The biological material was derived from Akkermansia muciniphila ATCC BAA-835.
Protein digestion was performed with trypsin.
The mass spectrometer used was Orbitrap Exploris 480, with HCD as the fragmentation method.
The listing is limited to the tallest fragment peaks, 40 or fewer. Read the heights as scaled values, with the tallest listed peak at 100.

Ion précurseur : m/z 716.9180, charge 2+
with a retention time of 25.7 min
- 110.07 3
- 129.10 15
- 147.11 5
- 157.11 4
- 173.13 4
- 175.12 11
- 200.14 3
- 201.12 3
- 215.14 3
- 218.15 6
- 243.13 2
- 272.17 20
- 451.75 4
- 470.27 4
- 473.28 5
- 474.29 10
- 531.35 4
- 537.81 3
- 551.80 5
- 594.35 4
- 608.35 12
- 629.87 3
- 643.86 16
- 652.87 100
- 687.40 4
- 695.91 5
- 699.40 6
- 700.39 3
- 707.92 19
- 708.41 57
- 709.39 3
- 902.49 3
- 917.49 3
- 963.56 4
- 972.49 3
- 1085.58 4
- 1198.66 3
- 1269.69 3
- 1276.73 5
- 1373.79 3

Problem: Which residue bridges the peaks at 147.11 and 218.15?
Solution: Peak-to-peak difference 71.04; matches alanine (A), residue mass 71.04.

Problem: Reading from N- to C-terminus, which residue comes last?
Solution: Lysine, K.

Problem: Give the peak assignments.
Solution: 129.10 y1-H2O; 147.11 y1; 200.14 y2-H2O; 201.12 y2-NH3; 218.15 y2; 451.75 b7(2+); 470.27 b4; 473.28 y8-H2O(2+); 531.35 y5; 551.80 b9(2+); 608.35 b10(2+); 629.87 y11-H2O(2+); 643.86 b11(2+); 707.92 precursor-H2O(2+); 708.41 precursor-NH3(2+); 902.49 b7; 963.56 y8; 972.49 b8-NH3; 1085.58 b9-NH3; 1198.66 b10-NH3; 1269.69 b11-NH3; 1276.73 y11

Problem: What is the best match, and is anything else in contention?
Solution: RLAERFESLLAK
ID confidence: very strong

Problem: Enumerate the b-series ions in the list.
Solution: b4, b7, b9, b10 and b11.

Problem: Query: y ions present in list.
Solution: y1, y2, y5, y8 and y11.